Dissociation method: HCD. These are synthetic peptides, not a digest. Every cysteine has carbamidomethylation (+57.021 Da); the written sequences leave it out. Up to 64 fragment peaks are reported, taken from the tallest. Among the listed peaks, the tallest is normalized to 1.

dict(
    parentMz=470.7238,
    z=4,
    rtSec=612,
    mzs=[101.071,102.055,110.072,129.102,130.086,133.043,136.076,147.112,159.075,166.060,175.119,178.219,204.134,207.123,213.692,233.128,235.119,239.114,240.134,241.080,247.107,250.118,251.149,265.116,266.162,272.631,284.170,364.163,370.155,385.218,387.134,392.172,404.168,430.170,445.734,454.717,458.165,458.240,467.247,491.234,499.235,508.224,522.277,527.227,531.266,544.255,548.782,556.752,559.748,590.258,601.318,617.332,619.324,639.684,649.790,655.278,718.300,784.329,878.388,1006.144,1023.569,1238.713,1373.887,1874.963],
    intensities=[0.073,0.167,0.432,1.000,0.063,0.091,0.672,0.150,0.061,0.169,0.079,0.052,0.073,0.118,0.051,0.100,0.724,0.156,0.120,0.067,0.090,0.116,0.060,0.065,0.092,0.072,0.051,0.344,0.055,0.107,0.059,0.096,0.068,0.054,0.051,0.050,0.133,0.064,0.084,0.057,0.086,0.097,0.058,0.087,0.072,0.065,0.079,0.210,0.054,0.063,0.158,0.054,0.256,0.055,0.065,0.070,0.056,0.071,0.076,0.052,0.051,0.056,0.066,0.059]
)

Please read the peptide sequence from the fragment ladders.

The precursor ion (m/z 470.7238, charge 4+) has a neutral mass of 1878.866 Da.

Start at 19.018 (water plus a proton) and follow the y series from the C-terminus:
y1 147.112: +128.094 = K
y2 284.170: +137.058 = H
y3 385.218: +101.048 = T
y4 522.277: +137.059 = H
y5 619.324: +97.047 = P
Difference between MH+ and the last y ion: 1260.55 = an unresolved gap

b series read N-terminus first; origin at a proton (1.007):
b2 235.119: +234.112 = a gap that could be A + Y, or F + S, or H + P
b3 364.163: +129.044 = E
b4 527.227: +163.064 = Y
b5 655.278: +128.051 = Q
b6 784.329: +129.051 = E

The complement of y 619.324 lies 477.23 from b 784.329: an unresolved gap

These singly charged ions give only part of the sequence: [234.112]EYQE[477.23]PHTHK.

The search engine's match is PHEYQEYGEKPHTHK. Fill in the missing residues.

234.112 Da is PH, whose residues add up to 234.112.
477.23 Da is YGEK, whose residues add up to 477.222.
Whole peptide: calculated 1878.865 Da, measured 1878.866.

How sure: confident
Assignments:
| m/z | ion |
|---|---|
| 129.102 | y1-H2O |
| 235.119 | b2 |
| 136.076 | imm Y |
| 110.072 | imm H |
| 364.163 | b3 |
| 619.324 | y5 |
| 102.055 | imm E |
| 601.318 | y5-H2O |
| 239.114 | internal HT |
| 147.112 | y1 |
| 207.123 | a2 |
| 385.218 | y3 |
| 266.162 | y2-H2O |
| 527.227 | b4 |
| 467.247 | y8++ |
| 548.782 | y9++ |
| 101.071 | imm Q |
| 784.329 | b6 |
| 655.278 | b5 |
| 458.240 | y8-H2O++ |
| 130.086 | y1-NH3 |
| 522.277 | y4 |
| 430.170 | internal HEY |
| 284.170 | y2 |